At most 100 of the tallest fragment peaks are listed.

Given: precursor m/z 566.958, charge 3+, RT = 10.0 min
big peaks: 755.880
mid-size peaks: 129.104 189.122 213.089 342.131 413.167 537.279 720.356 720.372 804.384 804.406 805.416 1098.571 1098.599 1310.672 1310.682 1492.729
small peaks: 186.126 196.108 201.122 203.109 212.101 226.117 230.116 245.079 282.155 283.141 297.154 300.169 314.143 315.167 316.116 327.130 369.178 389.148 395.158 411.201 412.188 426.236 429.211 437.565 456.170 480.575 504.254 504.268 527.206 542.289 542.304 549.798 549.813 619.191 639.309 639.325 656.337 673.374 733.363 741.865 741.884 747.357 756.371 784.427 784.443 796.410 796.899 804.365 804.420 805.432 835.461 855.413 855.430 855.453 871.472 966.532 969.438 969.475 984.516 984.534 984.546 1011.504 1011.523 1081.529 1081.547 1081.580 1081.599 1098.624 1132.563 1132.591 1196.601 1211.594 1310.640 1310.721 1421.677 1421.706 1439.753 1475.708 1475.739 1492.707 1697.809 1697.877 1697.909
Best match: NGKELNKSINPDEAVA
Match confidence: 0.99
Mods: none
Calculated mass: 1697.8584 Da
Matched intensity: 57%
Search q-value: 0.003
Neutral mass: 1697.852 Da
Order taken from the database: N1-K3, P11-D12
What each peak is: 186.126 is internal GK; 189.122 is y2+; 201.122 is internal SI; 212.101 is internal NP; 213.089 is internal PD; 245.079 is internal DE; 282.155 is b3-H2O+; 283.141 is b3-NH3+; 297.154 is internal GKE-H2O; 300.169 is b3+; 315.167 is internal GKE; 316.116 is internal DEA; 327.130 is internal NPD; 342.131 is internal PDE; 411.201 is b4-H2O+; 412.188 is b4-NH3+; 413.167 is internal PDEA; 429.211 is b4+; 456.170 is internal NPDE; 542.289 is b5+; 549.798 is b10++; 639.309 is b6-NH3+; 656.337 is b6+; 720.356 is b13++; 747.357 is b14-NH3++; 755.880 is b14++; 756.371 is b14++ 13C; 784.427 is b7+; 796.410 is b15-H2O++; 796.899 is b15-NH3++; 805.416 is b15++; 871.472 is b8+; 966.532 is b9-H2O+; 984.546 is b9+; 1081.580 is b10-NH3+; 1098.599 is b10+; 1310.672 is b12+; 1421.706 is b13-H2O+; 1439.753 is b13+; 1492.729 is b14-H2O+

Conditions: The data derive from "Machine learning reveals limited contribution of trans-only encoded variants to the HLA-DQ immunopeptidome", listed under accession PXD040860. The sample material stems from Homo sapiens. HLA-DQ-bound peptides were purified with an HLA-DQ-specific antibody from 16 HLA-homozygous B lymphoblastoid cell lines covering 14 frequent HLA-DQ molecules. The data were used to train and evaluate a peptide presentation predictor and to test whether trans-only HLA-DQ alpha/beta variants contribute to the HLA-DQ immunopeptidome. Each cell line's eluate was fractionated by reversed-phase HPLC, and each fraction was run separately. Sample details: run type: fraction series; strain: IHW09060; material: HLA-homozygous B lymphoblastoid cells; medium: RPMI with 15% fetal bovine serum and sodium pyruvate; extract: HLA-DQ-bound peptides (SPVL3 antibody affinity eluate); fraction: RP-HPLC fraction 17. Take into account that no protease digestion was applied to these peptides. Data acquired on TripleTOF 5600.